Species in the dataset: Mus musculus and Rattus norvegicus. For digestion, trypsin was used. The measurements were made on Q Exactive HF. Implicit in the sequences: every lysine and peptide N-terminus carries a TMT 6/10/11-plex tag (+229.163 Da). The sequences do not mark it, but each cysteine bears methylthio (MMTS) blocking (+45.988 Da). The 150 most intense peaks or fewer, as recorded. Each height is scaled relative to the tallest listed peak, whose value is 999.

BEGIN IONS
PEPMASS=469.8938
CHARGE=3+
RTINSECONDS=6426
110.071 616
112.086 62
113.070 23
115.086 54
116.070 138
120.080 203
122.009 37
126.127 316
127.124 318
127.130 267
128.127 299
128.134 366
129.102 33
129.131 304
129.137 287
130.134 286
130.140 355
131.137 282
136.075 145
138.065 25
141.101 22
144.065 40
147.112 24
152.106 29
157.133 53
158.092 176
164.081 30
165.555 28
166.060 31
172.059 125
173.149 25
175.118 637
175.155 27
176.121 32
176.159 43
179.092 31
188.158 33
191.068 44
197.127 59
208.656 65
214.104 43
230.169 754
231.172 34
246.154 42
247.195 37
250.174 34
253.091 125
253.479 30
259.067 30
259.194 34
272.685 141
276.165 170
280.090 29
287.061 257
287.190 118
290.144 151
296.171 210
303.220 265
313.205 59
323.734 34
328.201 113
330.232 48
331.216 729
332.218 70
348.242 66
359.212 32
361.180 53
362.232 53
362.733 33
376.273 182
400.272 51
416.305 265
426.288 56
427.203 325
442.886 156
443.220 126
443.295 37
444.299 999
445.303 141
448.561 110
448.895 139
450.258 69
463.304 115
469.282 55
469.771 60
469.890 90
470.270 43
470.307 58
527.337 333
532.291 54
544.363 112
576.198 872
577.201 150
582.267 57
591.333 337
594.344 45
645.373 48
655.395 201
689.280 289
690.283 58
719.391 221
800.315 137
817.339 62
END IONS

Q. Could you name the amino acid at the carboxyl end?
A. R = arginine.

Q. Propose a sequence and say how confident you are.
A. TIM(+15.99)QLCHDR 0.99

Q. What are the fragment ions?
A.
444.299 b2
576.198 y4
230.169 tag ion
331.216 b1
175.118 y1
110.071 Imm-H
128.134 reporter ion
130.140 reporter ion
591.333 b3
527.337 b3-CH4SO
427.203 y3
127.124 reporter ion
126.127 reporter ion
129.131 reporter ion
128.127 reporter ion
689.280 y5
129.137 reporter ion
130.134 reporter ion
131.137 reporter ion
127.130 reporter ion
303.220 a1
416.305 a2
287.061 int. CH
719.391 b4
655.395 b4-CH4SO
158.092 y1-NH3
290.144 y2
577.201 y4 M+1
445.303 b2 M+1
448.895 precursor-CH4SO 3+ M+1
800.315 y6-NH3
253.091 int. HD
448.561 precursor-CH4SO 3+
469.890 precursor 3+
332.218 b1 M+1
112.086 Imm-R-NH3
817.339 y6
690.283 y5 M+1
426.288 b2-H2O
214.104 y3 2+
231.172 tag ion M+1
176.121 y1 M+1
259.067 int. CH-CO
280.090 y4-NH3 2+

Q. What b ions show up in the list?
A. b1, b2, b3 and b4.

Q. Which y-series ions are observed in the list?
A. y1, y2, y3, y4, y5 and y6.